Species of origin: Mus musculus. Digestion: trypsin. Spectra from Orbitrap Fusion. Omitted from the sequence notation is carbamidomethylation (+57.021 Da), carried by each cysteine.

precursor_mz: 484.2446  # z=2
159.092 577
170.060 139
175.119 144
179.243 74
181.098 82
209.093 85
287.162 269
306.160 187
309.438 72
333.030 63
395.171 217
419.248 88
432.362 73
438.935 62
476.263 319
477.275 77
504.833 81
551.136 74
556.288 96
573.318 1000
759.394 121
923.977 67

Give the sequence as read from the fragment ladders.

At charge 2+, a precursor m/z of 484.2446 gives a neutral mass of 966.475 Da.

Stepping through the y ions from the C-terminus, beginning from water plus a proton (19.018):
y1 175.119: +156.101 = R
y2 306.160: +131.041 = M
y3 419.248: +113.088 = L/I
y4 476.263: +57.015 = G
y5 573.318: +97.055 = P
y6 759.394: +186.076 = W
What is left from the last y ion to MH+: 208.09 = perhaps A + H (order unknown)

The b ions, taken from the N-terminus, build up from a proton (1.007):
b2 209.093: +208.086 = perhaps A + H (order unknown)
b3 395.171: +186.078 = W

These singly charged ions give only part of the sequence: <208.086>WPGLMR. L stands for leucine or isoleucine, which have the same mass.

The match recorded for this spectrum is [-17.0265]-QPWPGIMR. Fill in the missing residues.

208.086 Da is [-17.0265]-QP, whose residues add up to 208.085.
Peptide mass: 966.475 Da (calculated).

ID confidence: near certain
Fragment ions:
imm W 159.092
y1 175.119
a2 181.098
b2 209.093
y5^2+ 287.162
y2 306.160
b3 395.171
y3 419.248
y4 476.263
y5-NH3 556.288
y5 573.318
y6 759.394